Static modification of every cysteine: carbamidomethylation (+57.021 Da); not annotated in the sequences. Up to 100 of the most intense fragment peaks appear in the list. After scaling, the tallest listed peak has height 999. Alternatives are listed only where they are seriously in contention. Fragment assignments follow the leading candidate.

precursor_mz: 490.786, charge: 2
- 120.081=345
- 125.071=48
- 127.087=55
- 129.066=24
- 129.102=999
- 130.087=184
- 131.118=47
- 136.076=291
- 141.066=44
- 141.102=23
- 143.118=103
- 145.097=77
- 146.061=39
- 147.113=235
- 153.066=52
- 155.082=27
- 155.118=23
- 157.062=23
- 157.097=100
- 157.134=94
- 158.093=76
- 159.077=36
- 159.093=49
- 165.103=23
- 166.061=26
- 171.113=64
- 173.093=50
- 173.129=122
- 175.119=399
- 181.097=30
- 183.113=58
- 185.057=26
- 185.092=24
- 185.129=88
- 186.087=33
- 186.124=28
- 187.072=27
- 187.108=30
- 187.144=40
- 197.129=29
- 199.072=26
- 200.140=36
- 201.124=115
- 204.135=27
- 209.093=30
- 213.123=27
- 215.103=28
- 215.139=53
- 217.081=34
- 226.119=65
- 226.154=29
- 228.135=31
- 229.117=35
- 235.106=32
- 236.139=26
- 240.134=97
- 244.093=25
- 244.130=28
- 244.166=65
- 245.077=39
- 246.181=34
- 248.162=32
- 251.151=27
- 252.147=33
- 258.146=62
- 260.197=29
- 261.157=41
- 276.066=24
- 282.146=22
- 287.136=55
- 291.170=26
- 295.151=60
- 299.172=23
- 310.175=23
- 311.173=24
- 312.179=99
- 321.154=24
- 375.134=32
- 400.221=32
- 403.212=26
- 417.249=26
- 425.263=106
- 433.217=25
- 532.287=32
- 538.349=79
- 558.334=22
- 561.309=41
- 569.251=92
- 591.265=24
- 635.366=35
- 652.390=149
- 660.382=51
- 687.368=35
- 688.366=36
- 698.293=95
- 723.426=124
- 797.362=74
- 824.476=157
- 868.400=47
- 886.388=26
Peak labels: 175.119 y1 +R, 312.179 y2 +H, 425.263 y3 +I, 538.349 y4 +L, 652.390 y5 +N, 723.426 y6 +A, 824.476 y7 +T, 157.097 b2 +GV, 258.146 b3 +T, 158.093 y1-NH3, 295.151 y2-NH3, 635.366 y5-NH3, 240.134 b3-H2O, 311.173 b4-H2O, 129.102 a2, 287.136 int TAN, 299.172 int ANL, 400.221 int TANL
Top candidate: GVTANLIHR
Match confidence: very high, 99%
Alternatives: none
PTMs: none | Formula: C42H73N15O12 | Calculated monoisotopic mass: 979.5563 Da | Explained intensity: 39% | Bond coverage: 7 of 8 | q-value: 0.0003 | From protein: Sigma-54-binding protein (TDE_2593, Q73JI2) | Organism: Treponema denticola | Precursor neutral mass: 979.557 Da | Order taken from the database: G1-V2

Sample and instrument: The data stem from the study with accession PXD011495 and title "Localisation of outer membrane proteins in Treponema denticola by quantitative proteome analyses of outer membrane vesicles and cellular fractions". Organism of origin: Treponema denticola ATCC 35405. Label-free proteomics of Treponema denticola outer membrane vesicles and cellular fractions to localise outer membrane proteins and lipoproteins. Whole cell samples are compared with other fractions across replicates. Sample conditions: strain: ATCC 35405. Digest: trypsin. Instrument: Q Exactive; fragmentation: HCD.